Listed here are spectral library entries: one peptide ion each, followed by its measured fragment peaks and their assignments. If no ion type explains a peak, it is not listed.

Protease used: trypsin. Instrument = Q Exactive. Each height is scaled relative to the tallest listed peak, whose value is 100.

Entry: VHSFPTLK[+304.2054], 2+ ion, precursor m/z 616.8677
110.0713 74 H immonium
181.0975 2 internal-PT-H2O
199.1072 4 internal-PT
207.0872 2 internal-HS-H2O
209.1388 20 a(2)+
225.0978 20 internal-HS
237.1340 100 b(2)+
305.2091 9 intact tag
306.1555 27 b(3)-H2O+
324.1682 26 b(3)+
372.1650 3 internal-HSF
381.7516 2 y(4)++
443.2391 2 a(4)+
451.3136 22 y(1)+
453.2240 3 b(4)-H2O+
471.2388 2 b(4)+
564.3979 9 y(2)+
762.4998 33 y(4)+
909.5552 8 y(5)+
996.5974 10 y(6)+
ID confidence: 0.95